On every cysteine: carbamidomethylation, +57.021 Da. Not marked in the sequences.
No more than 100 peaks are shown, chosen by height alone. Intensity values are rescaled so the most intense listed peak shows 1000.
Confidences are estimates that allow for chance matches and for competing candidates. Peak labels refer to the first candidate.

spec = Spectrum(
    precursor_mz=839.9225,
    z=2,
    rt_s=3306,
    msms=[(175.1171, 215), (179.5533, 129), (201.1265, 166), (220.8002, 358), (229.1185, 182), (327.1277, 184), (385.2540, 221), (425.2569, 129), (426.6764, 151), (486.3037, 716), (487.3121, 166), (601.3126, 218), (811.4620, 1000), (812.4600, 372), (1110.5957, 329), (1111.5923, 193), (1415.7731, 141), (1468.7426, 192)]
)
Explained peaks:
811.4620: y_7
486.3037: y_4
812.4600: y_7 isotope
1110.5957: y_10
385.2540: y_3
175.1171: y_1
1111.5923: y_10 isotope
327.1277: int. PDN
229.1185: int. ID
Shortlist: {"IPDNEGNQPIDTPIR": "strong, 90%"}
PTMs: none
Error: -1.1 ppm
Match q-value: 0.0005
Protein: Pyrrolidone-carboxylate peptidase (pcp, Q04L55)
Protein positions: 89-103
Precursor neutral mass: 1677.830 Da

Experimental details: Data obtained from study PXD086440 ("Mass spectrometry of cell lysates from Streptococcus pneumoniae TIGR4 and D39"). Species listed for the study: Streptococcus pneumoniae TIGR4 and Streptococcus pneumoniae D39. The peptides result from digestion with trypsin. Which instrument? Q Exactive HF.